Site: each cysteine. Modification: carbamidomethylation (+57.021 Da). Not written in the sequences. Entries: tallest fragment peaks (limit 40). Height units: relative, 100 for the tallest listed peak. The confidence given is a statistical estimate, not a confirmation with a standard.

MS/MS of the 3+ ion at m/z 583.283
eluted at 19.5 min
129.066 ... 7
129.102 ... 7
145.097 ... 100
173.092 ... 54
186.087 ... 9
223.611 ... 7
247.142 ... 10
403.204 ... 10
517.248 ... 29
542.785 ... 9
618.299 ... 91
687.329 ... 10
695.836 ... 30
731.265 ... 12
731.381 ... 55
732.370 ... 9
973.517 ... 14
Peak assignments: int AG = 129.066; a2 = 145.097; b2 = 173.092; int GQ = 186.087; y3 = 403.204; y4 = 517.248; y5 = 618.299; y11-NH3^2 = 687.329; y11^2 = 695.836; y6 = 731.381; y7 = 973.517
Candidate peptides:
  TAGQSSDQK[GG]LTNNNR - high
Modified residues: a diglycine remnant of ubiquitin on K9
Elemental formula: C67H114N26O29
Calculated monoisotopic mass: 1746.8245 Da
Species: Mus musculus
Stretches of unproven order: T1-A2, G3-Q4, S5-Q8, N13-R15

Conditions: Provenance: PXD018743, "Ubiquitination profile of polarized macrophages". Species sampled: Mus musculus. The protease here was trypsin. Instrument used: Q Exactive. Fragmentation used: HCD.